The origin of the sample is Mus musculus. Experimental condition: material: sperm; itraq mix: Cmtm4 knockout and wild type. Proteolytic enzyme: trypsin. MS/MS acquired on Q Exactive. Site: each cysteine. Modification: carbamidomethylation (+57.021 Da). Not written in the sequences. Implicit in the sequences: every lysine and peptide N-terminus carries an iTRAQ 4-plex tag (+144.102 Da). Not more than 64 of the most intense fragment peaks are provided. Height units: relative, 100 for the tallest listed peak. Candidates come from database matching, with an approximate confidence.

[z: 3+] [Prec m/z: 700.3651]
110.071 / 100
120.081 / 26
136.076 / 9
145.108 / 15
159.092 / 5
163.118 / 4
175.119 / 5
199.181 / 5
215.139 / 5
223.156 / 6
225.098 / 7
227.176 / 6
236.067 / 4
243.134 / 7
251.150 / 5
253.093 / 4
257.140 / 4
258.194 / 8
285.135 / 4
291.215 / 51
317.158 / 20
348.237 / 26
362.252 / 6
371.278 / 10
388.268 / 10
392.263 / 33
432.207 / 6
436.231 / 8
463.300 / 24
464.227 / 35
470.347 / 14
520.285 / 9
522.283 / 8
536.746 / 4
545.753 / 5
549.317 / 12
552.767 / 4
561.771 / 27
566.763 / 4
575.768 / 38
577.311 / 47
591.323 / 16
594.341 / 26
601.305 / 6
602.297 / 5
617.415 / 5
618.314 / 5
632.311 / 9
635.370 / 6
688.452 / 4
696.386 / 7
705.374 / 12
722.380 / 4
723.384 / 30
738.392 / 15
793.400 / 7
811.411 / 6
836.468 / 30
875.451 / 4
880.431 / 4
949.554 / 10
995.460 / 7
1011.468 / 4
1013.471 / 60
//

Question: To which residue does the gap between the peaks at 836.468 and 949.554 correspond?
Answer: That is a gap of 113.086, so it matches leucine or isoleucine (L/I) (residue mass 113.084).

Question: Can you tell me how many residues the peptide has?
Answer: The peptide is 16 residues long.

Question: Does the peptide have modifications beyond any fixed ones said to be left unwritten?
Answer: No modifications to list.

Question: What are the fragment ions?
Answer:
m/z 291.215: y(1)+ +K
m/z 392.263: y(2)+ +T
m/z 463.300: y(3)+ +A
m/z 594.341: y(4)+ +M
m/z 723.384: y(5)+ +E
m/z 836.468: y(6)+ +I
m/z 949.554: y(7)+ +L
m/z 317.158: b(2)+ +GD
m/z 464.227: b(3)+ +F
m/z 577.311: b(4)+ +L
m/z 811.411: b(6)+ +FS
m/z 1013.471: b(8)+ +SD
m/z 575.768: b(9)++ +H
m/z 632.311: b(10)++ +L
m/z 705.374: y(5)-H2O+
m/z 793.400: b(6)-H2O+
m/z 880.431: b(7)-H2O+
m/z 995.460: b(8)-H2O+
m/z 566.763: b(9)-H2O++
m/z 436.231: a(3)+
m/z 549.317: a(4)+
m/z 199.181: internal LI-CO
m/z 215.139: internal IE-CO
m/z 223.156: internal HL-CO
m/z 225.098: internal DH-CO
m/z 227.176: internal LI
m/z 243.134: internal IE
m/z 251.150: internal HL
m/z 253.093: internal DH
m/z 110.071: immonium H
m/z 120.081: immonium F
m/z 145.108: whole tag

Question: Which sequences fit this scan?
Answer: GDFLFSSDHLIEMATK
Confidence: 99%
Other contenders: none found

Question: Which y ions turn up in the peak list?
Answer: y1, y2, y3, y4, y5, y6 and y7.

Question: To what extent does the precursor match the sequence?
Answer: The theoretical value, m/z 700.3622, yields a relative error of +4.1 ppm.

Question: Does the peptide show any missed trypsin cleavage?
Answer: No.

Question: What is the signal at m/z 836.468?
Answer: m/z 836.468: y(6)+, the last 6 residues (IEMATK), charge 1+.